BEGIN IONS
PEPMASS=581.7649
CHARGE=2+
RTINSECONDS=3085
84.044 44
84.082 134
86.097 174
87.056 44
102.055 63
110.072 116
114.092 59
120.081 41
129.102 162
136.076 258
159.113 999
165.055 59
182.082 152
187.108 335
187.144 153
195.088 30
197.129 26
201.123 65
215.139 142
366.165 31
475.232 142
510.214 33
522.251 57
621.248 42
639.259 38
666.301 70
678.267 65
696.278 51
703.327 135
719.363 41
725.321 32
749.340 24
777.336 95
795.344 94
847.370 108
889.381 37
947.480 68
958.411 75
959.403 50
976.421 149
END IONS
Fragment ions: 182.082 -> y1 | 475.232 -> y4 | 703.327 -> y6 | 847.370 -> y8 | 976.421 -> y9 | 187.108 -> b2 | 958.411 -> y9-H2O | 159.113 -> a2 | 195.088 -> HG internal | 522.251 -> PMHGV internal | 84.044 -> imm E-H2O | 102.055 -> imm E | 110.072 -> imm H | 136.076 -> imm Y
Top candidate: SVEGSPMHGVY
Assignment confidence: 99%
Also possible: n/a
Monoisotopic mass: 1161.5125 Da; Error: +2.4 ppm; Cleavages seen: 5 of 10; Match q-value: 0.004; Source protein: Hepatocyte growth factor-regulated tyrosine kinase substrate (HGS, O14964); Protein's organism: Homo sapiens; Precursor neutral mass: 1161.515 Da; Residues whose order the peaks leave open: S1-V2, G4-S5, P6-M7, H8-V10

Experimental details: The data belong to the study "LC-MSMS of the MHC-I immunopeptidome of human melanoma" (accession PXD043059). organism=Homo sapiens. Recorded for this sample: extract: MHC class I immunoprecipitated peptides. The experiment did not involve protease digestion of the sample. Mass spectrometer used: orbitrap.